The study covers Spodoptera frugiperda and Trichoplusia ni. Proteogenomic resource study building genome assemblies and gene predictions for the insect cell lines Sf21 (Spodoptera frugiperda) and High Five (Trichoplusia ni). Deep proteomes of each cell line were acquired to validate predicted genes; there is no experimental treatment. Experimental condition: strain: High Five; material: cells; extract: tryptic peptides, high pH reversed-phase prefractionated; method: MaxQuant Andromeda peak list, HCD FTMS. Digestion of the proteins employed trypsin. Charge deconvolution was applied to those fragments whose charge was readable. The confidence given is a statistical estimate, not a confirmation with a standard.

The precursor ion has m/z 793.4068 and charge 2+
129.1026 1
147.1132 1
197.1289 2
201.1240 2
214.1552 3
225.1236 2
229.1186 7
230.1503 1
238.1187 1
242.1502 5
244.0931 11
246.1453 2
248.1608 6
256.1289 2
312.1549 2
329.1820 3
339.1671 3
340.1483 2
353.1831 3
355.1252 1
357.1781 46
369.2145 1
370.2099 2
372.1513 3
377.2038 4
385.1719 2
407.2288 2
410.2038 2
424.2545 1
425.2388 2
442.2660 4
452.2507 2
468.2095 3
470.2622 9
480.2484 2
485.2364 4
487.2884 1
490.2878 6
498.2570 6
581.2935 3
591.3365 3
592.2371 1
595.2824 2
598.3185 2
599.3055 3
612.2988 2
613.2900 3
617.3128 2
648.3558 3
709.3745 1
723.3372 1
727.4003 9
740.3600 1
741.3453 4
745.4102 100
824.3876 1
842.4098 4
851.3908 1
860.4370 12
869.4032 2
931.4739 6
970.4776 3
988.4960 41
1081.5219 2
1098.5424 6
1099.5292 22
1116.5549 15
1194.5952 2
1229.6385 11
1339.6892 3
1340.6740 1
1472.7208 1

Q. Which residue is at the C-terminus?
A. Lysine, written K.

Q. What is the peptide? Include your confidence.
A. IDQLQGADPGTLETK 0.99

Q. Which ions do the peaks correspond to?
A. 129.1026 = y1-H2O; 147.1132 = y1; 201.1240 = a2; 214.1552 = int(QL-CO); 229.1186 = b2; 230.1503 = y2-H2O; 238.1187 = int(PGT-H2O); 242.1502 = int(QL); 244.0931 = int(DQ); 248.1608 = y2; 256.1289 = int(PGT); 329.1820 = a3; 339.1671 = b3-H2O; 340.1483 = b3-NH3; 357.1781 = b3; 369.2145 = int(PGTL); 370.2099 = int(QLQ); 372.1513 = int(QGAD); 377.2038 = y3; 442.2660 = a4; 452.2507 = b4-H2O; 470.2622 = b4; 485.2364 = int(DQLQ); 490.2878 = y4; 498.2570 = int(PGTLE); 581.2935 = b5-NH3; 591.3365 = y5; 598.3185 = b5; 599.3055 = int(PGTLET); 648.3558 = y6; 727.4003 = y7-H2O; 745.4102 = y7; 824.3876 = b8-NH3; 860.4370 = y8; 931.4739 = y9; 970.4776 = y10-H2O; 988.4960 = y10; 1098.5424 = y11-H2O; 1099.5292 = y11-NH3; 1116.5549 = y11; 1229.6385 = y12; 1339.6892 = y13-H2O; 1340.6740 = y13-NH3; 1472.7208 = y14

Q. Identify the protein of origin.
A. Thioredoxin-like protein 1 (LOC113494522, A0A7E5VKA2, Trichoplusia ni), residues 88 to 102.